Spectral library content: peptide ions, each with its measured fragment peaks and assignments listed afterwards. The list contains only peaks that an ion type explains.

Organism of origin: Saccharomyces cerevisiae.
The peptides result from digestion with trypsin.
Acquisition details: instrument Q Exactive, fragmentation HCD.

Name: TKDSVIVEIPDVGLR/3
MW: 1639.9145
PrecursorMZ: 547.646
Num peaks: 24
175.119 78 y1
185.093 19 internal-PD-CO
185.164 24 internal-VI-CO
213.086 89 internal-PD
213.160 23 internal-VI
229.117 61 internal-VE
230.148 21 b2
302.133 24 internal-DSV
312.155 19 internal-PDV
328.689 262 y6++
345.223 59 y3
415.220 22 internal-DSVI
444.292 376 y4
513.267 20 b5-H2O
531.278 119 b5
559.318 150 y5
626.347 29 b6-H2O
644.360 203 b6
656.371 999 y6
743.429 112 b7
769.456 76 y7
854.459 29 b8-H2O
872.473 246 b8
898.496 84 y8
Confidence: firm